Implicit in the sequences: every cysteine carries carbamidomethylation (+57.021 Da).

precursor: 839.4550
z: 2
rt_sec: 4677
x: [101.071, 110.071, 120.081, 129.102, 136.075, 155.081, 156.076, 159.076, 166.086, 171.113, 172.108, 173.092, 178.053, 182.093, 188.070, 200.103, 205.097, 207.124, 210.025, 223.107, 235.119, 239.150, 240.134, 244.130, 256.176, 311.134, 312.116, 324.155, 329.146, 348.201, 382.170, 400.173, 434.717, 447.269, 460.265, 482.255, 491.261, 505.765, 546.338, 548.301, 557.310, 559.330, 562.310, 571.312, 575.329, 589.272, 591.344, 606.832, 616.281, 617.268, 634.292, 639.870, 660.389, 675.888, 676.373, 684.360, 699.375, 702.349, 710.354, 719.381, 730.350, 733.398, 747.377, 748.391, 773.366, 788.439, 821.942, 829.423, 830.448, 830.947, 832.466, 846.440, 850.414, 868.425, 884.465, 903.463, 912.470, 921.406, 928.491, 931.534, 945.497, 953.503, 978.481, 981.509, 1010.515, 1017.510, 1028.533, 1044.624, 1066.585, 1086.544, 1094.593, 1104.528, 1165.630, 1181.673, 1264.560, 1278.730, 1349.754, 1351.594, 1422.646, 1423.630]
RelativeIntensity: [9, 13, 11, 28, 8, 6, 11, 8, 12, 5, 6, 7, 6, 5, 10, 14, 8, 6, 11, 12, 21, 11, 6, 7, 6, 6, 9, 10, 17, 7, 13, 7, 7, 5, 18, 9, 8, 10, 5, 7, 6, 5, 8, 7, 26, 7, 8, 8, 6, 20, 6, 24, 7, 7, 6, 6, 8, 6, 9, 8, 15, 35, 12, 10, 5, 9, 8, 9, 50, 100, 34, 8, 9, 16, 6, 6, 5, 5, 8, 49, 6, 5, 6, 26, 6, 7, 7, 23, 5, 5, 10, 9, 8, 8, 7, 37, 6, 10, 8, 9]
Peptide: QAEAPHIVVGTPGRVF (prob. 99%)
PTMs: none; Formula: C76H120N22O21; Cleavages seen: 11 of 15; Source protein: Eukaryotic initiation factor 4A-II (EIF4A2, Q14240)
Fragment ions: 166.09 y1; 575.33 y5; 676.37 y6; 733.40 y7; 832.47 y8; 931.53 y9; 1044.62 y10; 1181.67 y11; 591.34 y11^2; 1278.73 y12; 639.87 y12^2; 1349.75 y13; 200.10 b2; 329.15 b3; 634.29 b6; 747.38 b7; 846.44 b8; 460.27 y4-H2O; 182.09 b2-H2O; 311.13 b3-H2O; 312.12 b3-NH3; 382.17 b4-H2O; 616.28 b6-H2O; 617.27 b6-NH3; 730.35 b7-NH3; 829.42 b8-NH3; 928.49 b9-NH3; 1086.54 b11-NH3; 101.07 a1; 172.11 a2; 719.38 a7; 830.45 parent-H2O^2; 830.95 parent-NH3^2; 155.08 internal-PG; 159.08 internal-GT; 207.12 internal-PH-CO; 235.12 internal-PH; 256.18 internal-RV; 348.20 internal-PHI; 447.27 internal-PHIV; 546.34 internal-PHIVV; 110.07 immonium H; 120.08 immonium F

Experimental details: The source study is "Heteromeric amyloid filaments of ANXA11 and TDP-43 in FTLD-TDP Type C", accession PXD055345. Source organism: Homo sapiens. Sarkosyl-insoluble filaments, HFIP disassembly, urea, reduction/alkylation, chymotrypsin digestion, STAGE-tip fractionation (5-60% MeCN), nanoLC C18, Q Exactive Plus, DDA top15. Conditions of this sample: material: prefrontal cortex, sarkosyl-insoluble filament extract; clinical group: FTLD-TDP type C; extract: sarkosyl-insoluble, chymotrypsin digest; fraction: 4. Enzymatic digestion was performed using chymotrypsin. The peptide ions were fragmented by HCD; the mass spectrometer was Q Exactive Plus.